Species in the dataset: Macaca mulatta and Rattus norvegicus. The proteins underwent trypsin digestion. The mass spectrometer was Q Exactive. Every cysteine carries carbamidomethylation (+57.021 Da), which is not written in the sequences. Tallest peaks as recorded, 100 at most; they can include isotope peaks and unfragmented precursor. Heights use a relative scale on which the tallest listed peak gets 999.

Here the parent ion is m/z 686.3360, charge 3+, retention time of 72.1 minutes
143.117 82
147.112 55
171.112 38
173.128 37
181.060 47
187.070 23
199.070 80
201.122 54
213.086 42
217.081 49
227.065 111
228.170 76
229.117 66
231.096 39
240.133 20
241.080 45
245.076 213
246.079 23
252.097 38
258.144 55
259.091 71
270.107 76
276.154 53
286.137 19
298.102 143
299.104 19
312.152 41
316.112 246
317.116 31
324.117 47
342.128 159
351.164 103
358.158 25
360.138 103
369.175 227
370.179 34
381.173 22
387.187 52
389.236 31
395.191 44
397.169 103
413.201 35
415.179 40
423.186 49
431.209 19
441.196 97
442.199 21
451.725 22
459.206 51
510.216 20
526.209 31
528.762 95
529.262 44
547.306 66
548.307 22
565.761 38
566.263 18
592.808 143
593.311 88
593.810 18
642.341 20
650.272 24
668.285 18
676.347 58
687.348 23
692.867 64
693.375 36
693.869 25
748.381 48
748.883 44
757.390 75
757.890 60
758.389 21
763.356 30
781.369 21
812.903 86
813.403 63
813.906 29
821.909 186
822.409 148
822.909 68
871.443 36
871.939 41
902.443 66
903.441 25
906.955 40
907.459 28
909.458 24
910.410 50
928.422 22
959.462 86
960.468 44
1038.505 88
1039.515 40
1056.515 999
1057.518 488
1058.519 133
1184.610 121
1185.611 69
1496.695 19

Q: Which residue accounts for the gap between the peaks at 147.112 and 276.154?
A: The residue matching the gap of 129.042 is glutamate (E), residue mass 129.043.

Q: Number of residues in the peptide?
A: Peptide length = 19 residues.

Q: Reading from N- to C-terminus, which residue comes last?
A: Residue: lysine (K).

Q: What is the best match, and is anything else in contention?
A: {"EDAVEETVKPGPEEGTLEK": 0.99}

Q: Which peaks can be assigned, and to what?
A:
- int. AV-28, 143.117
- y1, 147.112
- int. AV, 171.112
- int. TV-28, 173.128
- int. DA, 187.070
- int. TV, 201.122
- int. ET-18, 213.086
- a2, 217.081
- b2-18, 227.065
- int. VK, 228.170
- int. VE, 229.117
- int. ET, 231.096
- int. EE-18, 241.080
- b2, 245.076
- b2+i, 246.079
- y2-18, 258.144
- int. EE, 259.091
- y2, 276.154
- int. DAV, 286.137
- b3-18, 298.102
- b3-18+i, 299.104
- b3, 316.112
- b3+i, 317.116
- int. EET-18, 342.128
- int. VEE, 358.158
- int. EET, 360.138
- int. PGPE, 381.173
- a4, 387.187
- y3, 389.236
- b4-18, 397.169
- b4, 415.179
- y8(2+), 451.725
- int. VEET, 459.206
- int. PGPEE, 510.216
- b5-18, 526.209
- y10(2+), 528.762
- y10(2+)+i, 529.262
- y5, 547.306
- y5+i, 548.307
- y11(2+), 592.808
- y11(2+)+i, 593.311
- y11(2+)+2i, 593.810
- y12(2+), 642.341
- y6, 676.347
- y13(2+), 692.867
- y14-18(2+), 748.381
- y14-18(2+)+i, 748.883
- y14(2+), 757.390
- y14(2+)+i, 757.890
- y14(2+)+2i, 758.389
- y15-18(2+), 812.903
- y15-18(2+)+i, 813.403
- y15-18(2+)+2i, 813.906
- y15(2+), 821.909
- y15(2+)+i, 822.409
- y15(2+)+2i, 822.909
- y16(2+), 871.443
- y16(2+)+i, 871.939
- y8, 902.443
- y8+i, 903.441
- y17(2+), 906.955
- y17(2+)+i, 907.459
- y9, 959.462
- y9+i, 960.468
- y10-18, 1038.505
- y10-18+i, 1039.515
- y10, 1056.515
- y10+i, 1057.518
- y10+2i, 1058.519
- y11, 1184.610
- y11+i, 1185.611

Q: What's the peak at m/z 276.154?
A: The signal at m/z 276.154 corresponds to y2, namely the last 2 residues (EK), charge 1+.